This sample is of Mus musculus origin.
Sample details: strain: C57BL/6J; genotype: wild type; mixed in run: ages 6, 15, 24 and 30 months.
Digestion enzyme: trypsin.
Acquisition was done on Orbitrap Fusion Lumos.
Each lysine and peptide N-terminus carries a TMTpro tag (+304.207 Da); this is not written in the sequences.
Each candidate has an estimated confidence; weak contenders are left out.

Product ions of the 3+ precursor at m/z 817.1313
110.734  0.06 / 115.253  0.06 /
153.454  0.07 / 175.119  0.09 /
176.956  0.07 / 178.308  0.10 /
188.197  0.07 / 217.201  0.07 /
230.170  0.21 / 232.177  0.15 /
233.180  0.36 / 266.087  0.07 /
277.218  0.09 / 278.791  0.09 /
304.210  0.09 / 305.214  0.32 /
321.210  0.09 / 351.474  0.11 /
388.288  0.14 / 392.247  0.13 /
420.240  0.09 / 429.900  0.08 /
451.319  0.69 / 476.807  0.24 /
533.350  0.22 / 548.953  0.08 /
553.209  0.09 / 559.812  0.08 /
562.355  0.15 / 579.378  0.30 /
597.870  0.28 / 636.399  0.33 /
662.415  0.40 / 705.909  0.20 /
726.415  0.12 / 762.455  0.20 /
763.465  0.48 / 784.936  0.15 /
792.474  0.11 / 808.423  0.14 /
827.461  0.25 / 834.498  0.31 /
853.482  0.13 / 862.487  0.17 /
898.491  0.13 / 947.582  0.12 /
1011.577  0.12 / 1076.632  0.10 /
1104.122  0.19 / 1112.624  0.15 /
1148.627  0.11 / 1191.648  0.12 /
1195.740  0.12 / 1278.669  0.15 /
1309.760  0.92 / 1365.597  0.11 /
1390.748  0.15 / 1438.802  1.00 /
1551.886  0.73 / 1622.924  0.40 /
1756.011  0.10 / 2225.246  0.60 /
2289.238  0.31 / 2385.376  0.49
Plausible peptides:
  SKQLEDELATM(ox)QK, probability 0.99
Modifications: oxidation on M11; Chemical formula: C87[13C]21H184N20[15N]6O34S; Calculated monoisotopic mass: 2448.3716 Da; Precursor error: +0.2 ppm; Share of listed intensity explained: 56%; Cleavages seen: 11 of 12; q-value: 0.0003; Taxon: Mus musculus; Neutral mass: 2448.372 Da
Peak labels:
tag ion: 305.214
b(1): 392.247
y(1): 451.319
b(3)^2: 476.807
b(4)^2: 533.350
y(2)-NH3: 562.355
y(2): 579.378
b(5)^2: 597.870
y(3)-CH4SO: 662.415
y(3): 726.415
y(4)-CH4SO: 763.465
y(4): 827.461
y(5)-CH4SO: 834.498
b(10)-H2O^2: 853.482
b(10)^2: 862.487
y(5): 898.491
y(6)-CH4SO: 947.582
y(6): 1011.577
y(7)-CH4SO: 1076.632
y(8)-CH4SO: 1191.648
b(6): 1309.760
b(7): 1438.802
b(8): 1551.886
b(9): 1622.924